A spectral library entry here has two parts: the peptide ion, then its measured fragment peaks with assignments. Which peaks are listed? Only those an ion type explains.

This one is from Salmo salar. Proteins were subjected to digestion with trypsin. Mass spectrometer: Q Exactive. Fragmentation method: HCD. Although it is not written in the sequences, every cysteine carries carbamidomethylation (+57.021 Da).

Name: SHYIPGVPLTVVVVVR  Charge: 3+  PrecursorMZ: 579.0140
• 110.071 — 0.045 Imm-H,
• 136.076 — 0.091 Imm-Y,
• 155.082 — 0.069 internal PG,
• 157.108 — 0.023 y1-H2O,
• 158.093 — 0.026 y1-NH3,
• 171.149 — 0.118 internal VV-CO,
• 173.129 — 0.264 internal TV-CO,
• 175.119 — 0.306 y1,
• 183.114 — 0.022 internal TV-H2O,
• 183.149 — 0.797 internal IP-CO,
• 187.145 — 0.022 internal LT-CO,
• 197.103 — 0.023 a2,
• 199.144 — 0.166 internal VV,
• 201.123 — 0.177 internal TV,
• 211.144 — 0.432 internal IP,
• 215.139 — 0.054 internal LT,
• 225.098 — 0.493 b2,
• 254.150 — 0.070 internal PGV,
• 257.161 — 0.109 y2-NH3,
• 268.164 — 0.084 internal IPG,
• 274.188 — 0.062 y2,
• 294.181 — 0.415 internal PLT-H2O,
• 298.212 — 0.054 internal VVV,
• 300.191 — 0.053 internal TVV,
• 301.129 — 0.053 internal HY,
• 312.192 — 0.215 internal PLT,
• 356.228 — 0.053 y3-NH3,
• 370.150 — 0.049 b3-H2O,
• 373.255 — 0.172 y3,
• 377.253 — 0.029 y7-H2O++,
• 377.699 — 0.056 b7++,
• 388.162 — 1.000 b3,
• 397.280 — 0.030 internal VVVV,
• 399.261 — 0.028 internal TVVV,
• 411.258 — 0.027 internal VPLT,
• 414.213 — 0.037 internal HYI,
• 426.224 — 0.065 b8++,
• 433.793 — 0.053 y8-H2O++,
• 472.324 — 0.447 y4,
• 473.250 — 0.112 a4,
• 482.321 — 0.258 y9-H2O++,
• 491.326 — 0.078 y9++,
• 501.246 — 0.582 b4,
• 524.290 — 0.023 b10-H2O++,
• 571.392 — 0.803 y5,
• 655.318 — 0.236 b6,
• 670.460 — 0.420 y6,
• 726.394 — 0.083 a7,
• 736.371 — 0.044 b7-H2O,
• 754.388 — 0.609 b7,
• 771.508 — 0.876 y7,
• 866.579 — 0.049 y8-H2O,
• 884.595 — 0.266 y8,
• 963.630 — 0.054 y9-H2O,
• 981.645 — 0.262 y9
Confidence: very high

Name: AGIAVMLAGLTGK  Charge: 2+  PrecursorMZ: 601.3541
• 101.072 — 0.150 a2,
• 104.054 — 0.069 Imm-M,
• 129.066 — 0.143 b2,
• 129.103 — 0.302 y1-H2O,
• 130.087 — 0.156 y1-NH3,
• 143.118 — 0.323 internal GI-CO,
• 147.113 — 0.311 y1,
• 157.134 — 0.118 internal IA-CO,
• 159.077 — 0.119 internal TG,
• 171.113 — 0.242 internal GI,
• 185.129 — 0.126 internal IA,
• 186.124 — 0.053 y2-H2O,
• 204.135 — 0.248 y2,
• 214.156 — 0.107 a3,
• 217.137 — 0.046 internal ML-CO,
• 242.150 — 1.000 b3,
• 245.132 — 0.071 internal ML,
• 285.195 — 0.168 a4,
• 302.155 — 0.124 internal AVM,
• 305.183 — 0.427 y3,
• 313.188 — 0.471 b4,
• 373.191 — 0.077 internal MLAG,
• 384.261 — 0.157 a5,
• 412.257 — 0.086 b5,
• 418.266 — 0.066 y4,
• 475.290 — 0.365 y5,
• 543.297 — 0.095 b6,
• 546.325 — 0.401 y6,
• 659.413 — 0.368 y7,
• 790.453 — 0.683 y8,
• 889.520 — 0.406 y9,
• 960.558 — 0.371 y10
Confidence: very high

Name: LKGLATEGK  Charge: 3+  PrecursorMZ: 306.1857
• 101.108 — 0.033 Imm-K,
• 102.055 — 0.048 Imm-E,
• 129.102 — 1.000 y1-H2O,
• 130.086 — 0.217 y1-NH3,
• 141.102 — 0.046 b3-H2O++,
• 147.112 — 0.218 y1,
• 158.086 — 0.045 y3-H2O++,
• 186.123 — 0.174 y2-H2O,
• 187.107 — 0.070 y2-NH3,
• 204.134 — 0.611 y2,
• 208.610 — 0.030 y4-H2O++,
• 217.615 — 0.044 y4++,
• 225.159 — 0.029 b2-NH3,
• 242.186 — 0.046 b2,
• 271.212 — 0.114 a3,
• 299.208 — 0.062 b3,
• 300.182 — 0.031 parent-H2O+++,
• 315.165 — 0.404 y3-H2O,
• 333.177 — 0.103 y3,
• 370.245 — 0.084 internal KGLA,
• 384.296 — 0.059 a4,
• 393.228 — 0.028 y8-H2O++,
• 412.291 — 0.028 b4,
• 416.213 — 0.032 y4-H2O,
• 434.224 — 0.195 y4,
• 487.250 — 0.130 y5-H2O,
• 505.260 — 0.028 y5,
• 657.353 — 0.083 y7-H2O
Confidence: very high

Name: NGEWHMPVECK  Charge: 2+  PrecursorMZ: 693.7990
• 101.108 — 0.047 Imm-K,
• 102.055 — 0.178 Imm-E,
• 110.072 — 0.307 Imm-H,
• 129.102 — 0.322 y1-H2O,
• 130.086 — 0.249 y1-NH3,
• 133.043 — 0.207 Imm-C(cam),
• 144.076 — 0.101 a2,
• 147.113 — 0.298 y1,
• 155.045 — 0.072 b2-NH3,
• 159.091 — 0.295 Imm-W,
• 169.133 — 0.064 internal PV-CO,
• 172.072 — 0.444 b2,
• 197.128 — 0.049 internal PV,
• 241.111 — 0.025 internal HM-CO,
• 269.106 — 0.188 internal HM,
• 272.071 — 0.041 internal EC-H2O,
• 283.104 — 0.062 b3-H2O,
• 284.087 — 0.151 b3-NH3,
• 289.132 — 0.162 y2-H2O,
• 290.080 — 0.065 internal EC,
• 290.117 — 0.129 y2-NH3,
• 296.150 — 0.084 internal WH-CO,
• 301.114 — 0.459 b3,
• 307.143 — 1.000 y2,
• 324.145 — 0.175 internal WH,
• 326.170 — 0.096 internal PVE,
• 418.175 — 0.318 y3-H2O,
• 436.186 — 0.208 y3,
• 450.705 — 0.094 y7++,
• 455.184 — 0.097 internal WHM,
• 465.226 — 0.041 internal HMPV,
• 486.199 — 0.071 internal PVEC,
• 543.743 — 0.069 y8++,
• 596.256 — 0.177 a5,
• 607.222 — 0.136 b5-NH3,
• 614.297 — 0.059 y5-H2O,
• 624.252 — 0.322 b5,
• 632.306 — 0.915 y5,
• 636.775 — 0.079 y10++,
• 685.285 — 0.093 parent-NH3++,
• 727.295 — 0.077 a6,
• 738.261 — 0.104 b6-NH3,
• 755.293 — 0.326 b6,
• 763.347 — 0.443 y6,
• 900.408 — 0.181 y7,
• 951.414 — 0.047 b8,
• 1080.452 — 0.078 b9,
• 1086.479 — 0.101 y8
Confidence: very high

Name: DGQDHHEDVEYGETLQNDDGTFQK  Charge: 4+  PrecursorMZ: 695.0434
• 101.071 — 0.424 Imm-Q,
• 102.055 — 0.234 Imm-E,
• 110.071 — 0.184 Imm-H,
• 120.081 — 0.345 Imm-F,
• 129.102 — 0.302 y1-H2O,
• 130.086 — 0.164 y1-NH3,
• 136.076 — 0.655 Imm-Y,
• 147.112 — 0.378 y1,
• 159.077 — 0.058 internal GT,
• 187.072 — 0.186 internal GE,
• 213.087 — 0.176 internal ET-H2O,
• 221.093 — 0.118 internal YG,
• 231.098 — 0.091 internal ET,
• 242.150 — 0.153 internal LQ,
• 244.093 — 0.064 internal QD,
• 257.161 — 0.150 y2-H2O,
• 258.145 — 0.221 y2-NH3,
• 270.109 — 0.201 internal GET-H2O,
• 275.172 — 0.141 y2,
• 276.133 — 0.138 internal FQ,
• 288.119 — 0.146 internal GET,
• 350.134 — 0.112 internal EYG,
• 410.153 — 0.067 b7++,
• 422.239 — 0.123 y3,
• 451.182 — 0.057 internal YGET,
• 467.667 — 0.397 b8++,
• 508.191 — 0.058 b9-H2O++,
• 517.201 — 0.241 b9++,
• 517.725 — 0.124 y9-H2O++,
• 523.285 — 0.083 y4,
• 572.717 — 0.090 b10-H2O++,
• 580.309 — 0.260 y5,
• 581.724 — 1.000 b10++,
• 654.248 — 0.079 b11-H2O++,
• 663.251 — 0.349 b11++,
• 682.756 — 0.072 b12-H2O++,
• 683.258 — 0.079 b12-NH3++,
• 690.258 — 0.094 b6,
• 691.763 — 0.533 b12++,
• 756.286 — 0.421 b13++,
• 797.801 — 0.379 b14-H2O++,
• 806.807 — 0.167 b14++,
• 810.362 — 0.203 y7,
• 819.295 — 0.080 b7,
• 854.336 — 0.061 b15-H2O++,
• 907.373 — 0.087 y8-NH3,
• 924.405 — 0.422 y8,
• 934.322 — 0.104 b8,
• 1033.387 — 0.117 b9,
• 1035.437 — 0.246 y9-NH3,
• 1052.467 — 0.083 y9,
• 1162.443 — 0.352 b10,
• 1325.491 — 0.082 b11
Confidence: very high